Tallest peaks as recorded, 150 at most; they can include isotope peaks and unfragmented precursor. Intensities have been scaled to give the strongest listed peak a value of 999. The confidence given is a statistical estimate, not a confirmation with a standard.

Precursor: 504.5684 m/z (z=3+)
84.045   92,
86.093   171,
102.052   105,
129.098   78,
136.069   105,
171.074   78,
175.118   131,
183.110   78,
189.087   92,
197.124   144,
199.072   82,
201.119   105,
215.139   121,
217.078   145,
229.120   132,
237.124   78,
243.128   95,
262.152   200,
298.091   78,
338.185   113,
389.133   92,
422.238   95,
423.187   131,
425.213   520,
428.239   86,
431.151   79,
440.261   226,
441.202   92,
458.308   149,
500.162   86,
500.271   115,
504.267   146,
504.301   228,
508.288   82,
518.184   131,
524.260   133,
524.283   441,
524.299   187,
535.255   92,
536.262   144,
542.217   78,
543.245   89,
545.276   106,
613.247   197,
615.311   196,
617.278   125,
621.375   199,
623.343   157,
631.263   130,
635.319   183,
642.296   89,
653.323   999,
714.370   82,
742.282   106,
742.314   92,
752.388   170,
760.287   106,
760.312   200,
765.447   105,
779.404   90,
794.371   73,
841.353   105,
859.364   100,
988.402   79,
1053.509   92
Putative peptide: EISEGDEVEVYSR
Estimated confidence: 99%
Modified residues: none; Chemical formula: C63H98N16O27; Precursor error: +3.1 ppm; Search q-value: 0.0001; From protein: RNA-binding protein FXR1 (FXR1, P51114); Residues: 58-70; Measured neutral mass: 1510.683 Da; Order taken from the database: E1-D6
Peaks accounted for:
immonium E-H2O: 84.045
immonium L/I: 86.093
y1: 175.118
a2: 215.139
y2: 262.152
y3: 425.213
b4-H2O: 441.202
y4: 524.283
b6-H2O: 613.247
b6: 631.263
y5-H2O: 635.319
y5: 653.323
b7-H2O: 742.282
y6: 752.388
b7: 760.287
b8-H2O: 841.353
b8: 859.364
b9: 988.402

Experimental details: Organism(s): Homo sapiens. Conditions of this sample: material: induced pluripotent stem cells; strain: 32R1-P32. The digesting enzyme was trypsin. Acquisition instrument: TripleTOF 5600.